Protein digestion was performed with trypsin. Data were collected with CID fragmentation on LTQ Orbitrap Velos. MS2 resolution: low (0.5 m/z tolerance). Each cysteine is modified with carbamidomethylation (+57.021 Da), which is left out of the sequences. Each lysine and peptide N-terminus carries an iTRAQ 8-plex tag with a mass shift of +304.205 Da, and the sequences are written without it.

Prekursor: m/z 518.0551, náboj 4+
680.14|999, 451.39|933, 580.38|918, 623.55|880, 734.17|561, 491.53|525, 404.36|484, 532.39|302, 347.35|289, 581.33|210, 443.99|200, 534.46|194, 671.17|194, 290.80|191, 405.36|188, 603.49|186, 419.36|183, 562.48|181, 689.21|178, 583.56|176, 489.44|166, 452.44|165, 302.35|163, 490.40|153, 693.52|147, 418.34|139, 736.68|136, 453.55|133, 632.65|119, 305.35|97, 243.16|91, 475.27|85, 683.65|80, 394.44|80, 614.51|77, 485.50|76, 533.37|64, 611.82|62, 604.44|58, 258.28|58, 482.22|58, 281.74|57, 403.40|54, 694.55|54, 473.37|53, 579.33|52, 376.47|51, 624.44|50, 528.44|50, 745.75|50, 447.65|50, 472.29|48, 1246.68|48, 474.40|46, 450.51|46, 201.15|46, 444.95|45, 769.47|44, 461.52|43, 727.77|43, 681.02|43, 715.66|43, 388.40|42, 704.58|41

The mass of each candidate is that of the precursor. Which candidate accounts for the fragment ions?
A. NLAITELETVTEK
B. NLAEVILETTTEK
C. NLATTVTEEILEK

Answer: C, NLATTVTEEILEK.

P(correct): 99%
Identified fragments: b10-H2O++ 680.14; y1 451.39; y2 580.38; b9-H2O++ 623.55; y10++ 734.17; b2 532.39; y3++ 347.35; y2 13C 581.33; b6-H2O++ 443.99; y2++ 290.80; b3 603.49; b1 419.36; y2-H2O 562.48; b10++ 689.21; y7++ 583.56; y1 13C 452.44; b3++ 302.35; y3 693.52; b11-H2O++ 736.68; b9++ 632.65; y9++ 683.65; b2 13C 533.37; b3 13C 604.44; y3 13C 694.55; y11++ 769.47; b4 704.58